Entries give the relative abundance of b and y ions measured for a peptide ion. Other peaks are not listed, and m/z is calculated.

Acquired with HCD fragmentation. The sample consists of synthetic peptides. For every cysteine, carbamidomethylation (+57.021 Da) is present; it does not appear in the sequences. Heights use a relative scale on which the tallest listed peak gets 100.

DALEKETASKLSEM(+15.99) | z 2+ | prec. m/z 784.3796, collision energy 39
166.053 : 100 [y1]; 187.071 : 92 [b2]; 295.096 : 15 [y2]; 300.155 : 72 [b3]; 382.128 : 20 [y3]; 429.198 : 25 [b4]; 495.212 : 10 [y4]; 557.293 : 5 [b5]; 570.284 : 7 [y10^2]; 593.819 : 3 [b11^2];
623.307 : 17 [y5]; 634.806 : 3 [y11^2]; 637.335 : 5 [b12^2]; 686.336 : 28 [b6]; 691.348 : 2 [y12^2]; 710.339 : 20 [y6]; 781.376 : 13 [y7]; 787.383 : 12 [b7]; 858.420 : 8 [b8]; 882.424 : 17 [y8];
945.452 : 7 [b9]; 1011.466 : 13 [y9]; 1073.547 : 5 [b10]; 1139.561 : 7 [y10]; 1186.631 : 4 [b11]; 1268.604 : 2 [y11]

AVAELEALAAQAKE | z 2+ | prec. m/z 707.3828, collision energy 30
148.060 : 6 [y1]; 171.113 : 100 [b2]; 242.150 : 65 [b3]; 276.155 : 45 [y2]; 347.193 : 38 [y3]; 371.193 : 68 [b4]; 475.251 : 32 [y4]; 484.277 : 22 [b5]; 522.290 : 3 [y10^2]; 546.288 : 63 [y5];
613.319 : 19 [b6]; 617.325 : 78 [y6]; 622.330 : 1 [y12^2]; 684.356 : 22 [b7]; 730.409 : 52 [y7]; 797.440 : 12 [b8]; 801.446 : 67 [y8]; 868.477 : 8 [b9]; 930.489 : 79 [y9]; 939.515 : 4 [b10];
1043.573 : 49 [y10]; 1067.573 : 1 [b11]; 1138.610 : 4 [b12]; 1172.616 : 21 [y11]; 1243.653 : 39 [y12]

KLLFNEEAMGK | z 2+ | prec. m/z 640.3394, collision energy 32
147.113 : 17 [y1]; 204.134 : 58 [y2]; 242.186 : 17 [b2]; 335.175 : 34 [y3]; 355.270 : 16 [b3]; 406.212 : 36 [y4]; 502.339 : 10 [b4]; 535.254 : 18 [y5]; 616.382 : 1 [b5]; 664.297 : 15 [y6];
745.424 : 5 [b6]; 778.340 : 41 [y7]; 874.467 : 10 [b7]; 925.408 : 77 [y8]; 945.504 : 22 [b8]; 1038.492 : 100 [y9]; 1076.544 : 11 [b9]; 1133.566 : 6 [b10]; 1151.577 : 49 [y10]

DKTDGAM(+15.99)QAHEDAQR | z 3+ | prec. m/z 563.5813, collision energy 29
175.119 : 3 [y1]; 244.129 : 23 [b2]; 303.178 : 1 [y2]; 345.177 : 7 [b3]; 368.153 : 1 [b7^2]; 374.215 : 7 [y3]; 378.175 : 5 [y6^2]; 413.694 : 1 [y7^2]; 432.182 : 1 [b8^2]; 460.204 : 5 [b4];
467.700 : 1 [b9^2]; 477.723 : 1 [y8^2]; 489.242 : 5 [y4]; 517.225 : 1 [b5]; 551.241 : 5 [y9^2]; 586.759 : 4 [y10^2]; 588.262 : 2 [b6]; 600.751 : 2 [b11^2]; 615.270 : 27 [y11^2]; 618.284 : 9 [y5];
658.265 : 4 [b12^2]; 672.784 : 35 [y12^2]; 693.783 : 1 [b13^2]; 723.307 : 100 [y13^2]; 735.298 : 1 [b7]; 755.343 : 12 [y6]; 757.812 : 1 [b14^2]; 826.380 : 5 [y7]; 863.356 : 1 [b8]; 934.393 : 1 [b9];
954.439 : 3 [y8]

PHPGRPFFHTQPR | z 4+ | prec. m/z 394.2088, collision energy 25
175.119 : 2 [y1]; 235.119 : 37 [b2]; 251.143 : 2 [y4^2]; 272.172 : 8 [y2]; 319.672 : 3 [y5^2]; 358.519 : 1 [b9^3]; 400.230 : 4 [y3]; 447.239 : 100 [y11^3]; 468.746 : 1 [b8^2]; 492.925 : 15 [y12^3];
501.278 : 13 [y4]; 515.267 : 2 [y8^2]; 537.275 : 1 [b9^2]; 621.828 : 4 [y10^2]; 638.337 : 3 [y5]; 670.355 : 15 [y11^2]

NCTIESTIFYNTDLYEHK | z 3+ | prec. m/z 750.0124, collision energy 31
147.113 : 10 [y1]; 275.081 : 100 [b2]; 284.172 : 55 [y2]; 345.184 : 4 [y5^2]; 376.129 : 21 [b3]; 413.214 : 52 [y3]; 453.222 : 6 [y7^2]; 489.213 : 7 [b4]; 510.243 : 3 [y8^2]; 576.278 : 37 [y4];
591.775 : 11 [y9^2]; 618.255 : 14 [b5]; 665.309 : 21 [y10^2]; 689.362 : 38 [y5]; 705.287 : 4 [b6]; 721.851 : 6 [y11^2]; 804.389 : 30 [y6]; 815.891 : 8 [y13^2]; 880.412 : 14 [y14^2]; 905.436 : 47 [y7];
919.419 : 6 [b8]; 936.954 : 4 [y15^2]; 987.478 : 6 [y16^2]; 1019.479 : 84 [y8]; 1182.543 : 92 [y9]; 1329.611 : 91 [y10]; 1442.695 : 16 [y11]; 1543.743 : 5 [y12]; 1630.775 : 7 [y13]; 1759.817 : 4 [y14]

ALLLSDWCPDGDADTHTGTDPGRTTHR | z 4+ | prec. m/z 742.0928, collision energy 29
175.119 : 15 [y1]; 185.128 : 33 [b2]; 243.137 : 3 [y6^3]; 298.213 : 41 [b3]; 411.297 : 5 [b4]; 412.728 : 100 [y7^2]; 413.226 : 42 [y3]; 470.241 : 1 [y8^2]; 498.329 : 1 [b5]; 541.593 : 1 [y15^3];
549.276 : 4 [y10^2]; 598.942 : 3 [y17^3]; 599.800 : 5 [y11^2]; 613.356 : 3 [b6]; 637.284 : 2 [y18^3]; 668.329 : 7 [y12^2]; 669.635 : 36 [y19^3]; 718.853 : 16 [y13^2]; 722.979 : 22 [y20^3]; 776.367 : 5 [y14^2];
811.885 : 11 [y15^2]; 824.449 : 39 [y7]; 852.358 : 4 [y23^3]; 869.399 : 3 [y16^2]; 897.909 : 17 [y17^2]; 939.476 : 1 [y8]; 955.423 : 7 [y18^2]; 959.466 : 3 [b8]; 965.442 : 1 [y26^3]; 1003.949 : 66 [y19^2];
1083.964 : 10 [y20^2]

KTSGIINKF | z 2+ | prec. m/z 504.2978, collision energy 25
166.086 : 48 [y1]; 230.150 : 15 [b2]; 294.181 : 28 [y2]; 317.182 : 5 [b3]; 408.224 : 25 [y3]; 421.758 : 16 [b8^2]; 487.287 : 58 [b5]; 521.308 : 20 [y4]; 600.372 : 65 [b6]; 691.414 : 12 [y6];
714.414 : 51 [b7]; 778.446 : 61 [y7]; 842.509 : 25 [b8]; 879.493 : 100 [y8]

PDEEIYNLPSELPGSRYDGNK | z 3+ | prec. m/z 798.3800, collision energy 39
147.113 : 11 [y1]; 213.087 : 70 [b2]; 261.156 : 3 [y2]; 318.177 : 12 [y3]; 342.130 : 56 [b3]; 433.204 : 3 [y4]; 471.172 : 85 [b4]; 497.241 : 13 [y9^2]; 553.783 : 3 [y10^2]; 584.256 : 26 [b5];
596.267 : 4 [y5]; 710.347 : 5 [y13^2]; 747.320 : 10 [b6]; 752.369 : 2 [y6]; 766.889 : 2 [y14^2]; 839.401 : 3 [y7]; 861.362 : 9 [b7]; 896.422 : 12 [y8]; 974.447 : 7 [b8]; 993.475 : 100 [y9];
1106.559 : 15 [y10]; 1235.601 : 6 [y11]; 1322.634 : 13 [y12]; 1419.686 : 37 [y13]; 1532.770 : 3 [y14]; 1646.813 : 2 [y15]

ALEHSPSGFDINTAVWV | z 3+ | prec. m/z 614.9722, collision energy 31
118.086 : 99 [y1]; 304.166 : 87 [y2]; 451.230 : 27 [b4]; 521.235 : 26 [b10^2]; 538.262 : 63 [b5]; 722.347 : 18 [b7]; 770.376 : 28 [b15^2]; 779.368 : 42 [b8]; 926.437 : 27 [b9]; 1041.464 : 100 [b10];
1154.548 : 53 [b11]; 1268.591 : 21 [b12]